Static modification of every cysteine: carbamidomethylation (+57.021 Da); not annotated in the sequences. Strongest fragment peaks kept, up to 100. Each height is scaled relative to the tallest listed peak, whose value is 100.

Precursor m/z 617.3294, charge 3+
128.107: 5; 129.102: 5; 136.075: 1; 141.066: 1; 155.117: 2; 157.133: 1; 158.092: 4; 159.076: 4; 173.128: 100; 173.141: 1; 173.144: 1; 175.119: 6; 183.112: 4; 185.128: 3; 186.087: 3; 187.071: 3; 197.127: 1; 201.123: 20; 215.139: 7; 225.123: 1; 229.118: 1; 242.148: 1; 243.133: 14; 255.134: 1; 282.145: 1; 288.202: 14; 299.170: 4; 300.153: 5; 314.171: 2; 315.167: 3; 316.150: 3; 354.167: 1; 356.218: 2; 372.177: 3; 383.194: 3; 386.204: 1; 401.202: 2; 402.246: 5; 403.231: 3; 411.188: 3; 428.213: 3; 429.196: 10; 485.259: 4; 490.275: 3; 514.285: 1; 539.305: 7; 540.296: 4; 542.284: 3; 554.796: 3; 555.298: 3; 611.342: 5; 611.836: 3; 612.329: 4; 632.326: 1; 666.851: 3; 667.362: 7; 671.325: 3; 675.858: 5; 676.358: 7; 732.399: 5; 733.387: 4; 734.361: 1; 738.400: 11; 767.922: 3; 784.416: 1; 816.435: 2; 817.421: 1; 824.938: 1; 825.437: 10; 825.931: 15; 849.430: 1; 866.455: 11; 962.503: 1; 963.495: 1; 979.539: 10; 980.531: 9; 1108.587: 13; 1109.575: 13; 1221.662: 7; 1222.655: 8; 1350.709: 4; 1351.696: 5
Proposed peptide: TVN(+0.98)ALEIELQAQHNLR (90%)
Calculated monoisotopic mass: 1848.9694 Da
Precursor mass error: -1.6 ppm
Intensity explained: 74%
Annotated peaks: 175.119: y1 | 288.202: y2 | 402.246: y3 | 539.305: y4 | 667.362: y5 | 738.400: y6 | 866.455: y7 | 979.539: y8 | 490.275: y8++ | 1108.587: y9 | 554.796: y9++ | 1221.662: y10 | 611.342: y10++ | 1350.709: y11 | 675.858: y11++ | 732.399: y12++ | 767.922: y13++ | 825.437: y14++ | 201.123: b2 | 316.150: b3 | 158.092: y1-NH3 | 849.430: y7-NH3 | 666.851: y11-H2O++ | 816.435: y14-H2O++ | 183.112: b2-H2O | 173.128: a2 | 157.133: int. AL-CO | 159.076: int. N(+0.98)A-CO | 185.128: int. AL | 187.071: int. N(+0.98)A | 215.139: int. LE-CO | 225.123: int. LE-H2O | 242.148: int. LQ | 243.133: int. LE | 300.153: int. N(+0.98)AL | 314.171: int. ALE | 354.167: int. EIE-H2O | 356.218: int. LEI | 372.177: int. EIE | 429.196: int. N(+0.98)ALE | 485.259: int. LEIE | 555.298: y9++ M+1 | 676.358: y11++ M+1 | 1222.655: y10 M+1

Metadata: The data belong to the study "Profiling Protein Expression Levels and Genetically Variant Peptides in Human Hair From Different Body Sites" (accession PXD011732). The sample under study is from Homo sapiens. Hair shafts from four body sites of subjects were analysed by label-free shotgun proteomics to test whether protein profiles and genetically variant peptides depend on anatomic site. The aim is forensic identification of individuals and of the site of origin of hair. Digestion protease: trypsin. For these measurements the instrument was Q Exactive and fragmentation was done by HCD.